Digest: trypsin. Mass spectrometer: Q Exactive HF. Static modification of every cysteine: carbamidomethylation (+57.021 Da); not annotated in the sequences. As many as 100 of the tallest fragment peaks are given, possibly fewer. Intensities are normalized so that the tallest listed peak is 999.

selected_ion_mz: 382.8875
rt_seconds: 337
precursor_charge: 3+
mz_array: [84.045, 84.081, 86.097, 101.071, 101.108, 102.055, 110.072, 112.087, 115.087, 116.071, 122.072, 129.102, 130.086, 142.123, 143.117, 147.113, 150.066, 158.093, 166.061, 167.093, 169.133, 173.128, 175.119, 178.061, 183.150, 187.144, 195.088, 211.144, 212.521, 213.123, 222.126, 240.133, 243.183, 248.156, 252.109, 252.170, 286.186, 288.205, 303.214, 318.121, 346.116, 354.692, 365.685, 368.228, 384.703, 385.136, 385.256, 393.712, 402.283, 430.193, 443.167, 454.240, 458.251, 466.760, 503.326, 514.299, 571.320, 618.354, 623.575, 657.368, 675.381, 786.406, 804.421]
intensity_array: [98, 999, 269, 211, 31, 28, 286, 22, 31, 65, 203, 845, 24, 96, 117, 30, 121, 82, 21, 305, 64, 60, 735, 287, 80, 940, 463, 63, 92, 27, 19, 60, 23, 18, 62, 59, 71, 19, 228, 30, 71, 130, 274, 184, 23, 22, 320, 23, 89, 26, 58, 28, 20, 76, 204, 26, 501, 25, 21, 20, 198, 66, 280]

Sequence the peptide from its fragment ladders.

The precursor has m/z 382.8875 and charge 3+, which gives a neutral mass of 1145.641 Da.

Beginning at water plus a proton (19.018), read the y ions from the C-terminus:
y1 175.119: +156.101 = R
y2 303.214: +128.095 = K
y3 402.283: +99.069 = V
y4 503.326: +101.043 = T
y5 618.354: +115.028 = D
y6 675.381: +57.027 = G
y7 804.421: +129.040 = E
Subtract the last y ion from the whole peptide (MH+): 342.23 = a stretch of undetermined residues

Result: <342.23>EGDTVKR, incomplete where a mass is shown.

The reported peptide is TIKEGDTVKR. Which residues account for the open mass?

342.23 Da is TIK, whose residues add up to 342.227.
Peptide mass: 1145.640 Da (calculated).

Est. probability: 99%
Explained peaks: 84.081 Imm-K-NH3 | 187.144 a2 | 175.119 y1 | 385.256 y3-NH3 | 804.421 y7 | 86.097 Imm-L/I | 303.214 y2 | 503.326 y4 | 675.381 y6 | 84.045 Imm-E-H2O | 402.283 y3 | 158.093 y1-NH3 | 466.760 y8²⁺ | 286.186 y2-NH3 | 786.406 y7-H2O | 252.170 y4²⁺ | 101.108 Imm-K | 102.055 Imm-E | 514.299 y9-H2O²⁺ | 430.193 internal KEGD | 618.354 y5 | 393.712 y7-H2O²⁺ | 112.087 Imm-R-NH3 | 657.368 y6-H2O | 458.251 y8-NH3²⁺